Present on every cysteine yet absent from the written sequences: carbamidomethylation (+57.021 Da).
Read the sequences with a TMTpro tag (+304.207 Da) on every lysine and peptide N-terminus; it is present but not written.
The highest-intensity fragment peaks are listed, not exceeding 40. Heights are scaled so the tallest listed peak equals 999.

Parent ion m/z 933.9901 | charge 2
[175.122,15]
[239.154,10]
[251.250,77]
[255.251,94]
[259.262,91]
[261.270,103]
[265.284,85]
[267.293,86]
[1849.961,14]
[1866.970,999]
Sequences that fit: {"VAGMAPVTAEGFQER": "possible, 60%", "other": "possible, 40%"}
Measured neutral mass: 1865.966 Da
Ion assignments: 175.122 [y1], 1866.970 [precursor]

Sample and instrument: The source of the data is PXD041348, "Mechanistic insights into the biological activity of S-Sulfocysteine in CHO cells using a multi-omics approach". Sampled organism(s): Cricetulus griseus. Conditions of this sample: run type: fraction series; strain: CHO-K1 GS; material: cells; extract: tryptic peptides, high pH reversed-phase fraction; fraction: fraction 2. Protease for the digest: trypsin. Mass spectrometer used: timsTOF Pro.